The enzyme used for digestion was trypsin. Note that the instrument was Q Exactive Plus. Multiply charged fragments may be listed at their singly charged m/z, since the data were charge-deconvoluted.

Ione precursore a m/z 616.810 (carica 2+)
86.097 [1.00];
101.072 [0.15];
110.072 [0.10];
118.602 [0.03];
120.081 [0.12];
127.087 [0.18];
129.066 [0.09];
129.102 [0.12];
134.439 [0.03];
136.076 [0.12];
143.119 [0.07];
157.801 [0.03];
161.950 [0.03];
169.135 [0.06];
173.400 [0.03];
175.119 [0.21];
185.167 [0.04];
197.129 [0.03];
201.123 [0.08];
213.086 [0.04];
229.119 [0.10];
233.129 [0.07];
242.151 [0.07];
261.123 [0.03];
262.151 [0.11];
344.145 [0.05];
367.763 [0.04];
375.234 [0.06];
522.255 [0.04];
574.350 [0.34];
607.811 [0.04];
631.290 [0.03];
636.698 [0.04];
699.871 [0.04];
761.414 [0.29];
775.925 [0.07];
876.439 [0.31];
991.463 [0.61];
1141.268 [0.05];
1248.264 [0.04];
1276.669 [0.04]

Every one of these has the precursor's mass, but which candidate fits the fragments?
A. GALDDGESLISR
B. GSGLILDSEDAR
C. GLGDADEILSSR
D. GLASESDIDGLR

A. Matched b and y ion counts: 8 for A, 1 for B, 2 for C and 3 for D.

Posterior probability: 99%
Fragment annotation: 175.119 is y1; 262.151 is y2; 375.234 is y3; 761.414 is y7; 876.439 is y8; 991.463 is y9; 129.066 is b2; 242.151 is b3; 101.072 is a2; 607.811 is prec-H2O 2+; 201.123 is internal SL; 229.119 is internal LD; 344.145 is internal LDD; 86.097 is imm. L/I